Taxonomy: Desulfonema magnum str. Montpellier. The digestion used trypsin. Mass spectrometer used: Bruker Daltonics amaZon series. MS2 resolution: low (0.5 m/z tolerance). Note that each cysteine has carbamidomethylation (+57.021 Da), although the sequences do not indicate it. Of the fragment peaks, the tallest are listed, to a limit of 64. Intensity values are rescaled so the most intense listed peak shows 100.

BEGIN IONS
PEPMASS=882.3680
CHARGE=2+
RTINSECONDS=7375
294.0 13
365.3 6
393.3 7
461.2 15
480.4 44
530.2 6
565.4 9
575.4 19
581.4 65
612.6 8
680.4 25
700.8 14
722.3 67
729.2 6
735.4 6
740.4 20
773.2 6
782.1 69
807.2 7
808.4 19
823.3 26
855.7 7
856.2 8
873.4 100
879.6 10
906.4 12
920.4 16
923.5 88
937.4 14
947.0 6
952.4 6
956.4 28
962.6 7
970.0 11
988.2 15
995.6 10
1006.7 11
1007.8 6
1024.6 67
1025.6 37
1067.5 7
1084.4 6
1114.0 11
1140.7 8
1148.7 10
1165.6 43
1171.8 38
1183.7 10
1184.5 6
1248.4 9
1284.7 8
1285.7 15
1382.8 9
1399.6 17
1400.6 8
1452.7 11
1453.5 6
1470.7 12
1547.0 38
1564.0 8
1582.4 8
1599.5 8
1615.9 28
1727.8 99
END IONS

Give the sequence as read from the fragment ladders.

In neutral form, the 2+ precursor at m/z 882.3680 has a mass of 1762.721 Da.

y ladder, read from the C-terminal end, beginning with water plus a proton (19.018):
y? 365.3: +346.3 = perhaps C(+57.02) + W (order unknown)
y? 480.4: +115.1 = D
y? 581.4: +101.0 = T
y? 680.4: +99.0 = V
y? 808.4: +128.0 = K/Q
y? 923.5: +115.1 = D
y? 1024.6: +101.1 = T
y? 1171.8: +147.2 = F
y? 1285.7: +113.9 = N
Subtract the last y ion from the whole peptide (MH+): 478.0 = a gap, not read here

For the b series, read from the N-terminus and start from a proton (1.007):
b? 740.4: +739.4 = a gap, not read here
b? 956.4: +216.0 = perhaps D + T, or E + S (order unknown)
b? 1084.4: +128.0 = K/Q
b? 1183.7: +99.3 = V
b? 1284.7: +101.0 = T
b? 1399.6: +114.9 = D
b? 1470.7: +71.1 = A
MH+ - H2O - last b ion: 275.0 = perhaps C(+57.02) + D, or F + K/Q, or K/Q + M(+15.99) (order unknown)

The steps fix [gap 478.0]NFTD(K/Q)VTDA[gap 275.0], where a mass stands for residues that they leave open.

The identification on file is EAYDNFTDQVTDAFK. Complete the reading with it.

EAYD accounts for the 478.0 gap (calc. 478.170).
FK accounts for the 275.0 gap (calc. 275.163).
Total: 1762.769 Da calculated, 1762.721 Da from the precursor.

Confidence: 0.99
Peak labels:
365.3 y3
461.2 b4-H2O
480.4 y4
575.4 b5-H2O
581.4 y5
680.4 y6
722.3 b6-H2O
740.4 b6
808.4 y7
823.3 b7-H2O
873.4 precursor-H2O^2+
923.5 y8
956.4 b8
1006.7 y9-H2O
1007.8 y9-H2O iso1
1024.6 y9
1025.6 y9 iso1
1067.5 b9-NH3
1084.4 b9
1165.6 b10-H2O
1171.8 y10
1183.7 b10
1184.5 b10 iso1
1284.7 b11
1285.7 y11
1382.8 y12-H2O or b12-NH3
1399.6 b12
1452.7 b13-H2O
1453.5 b13-H2O iso1
1470.7 b13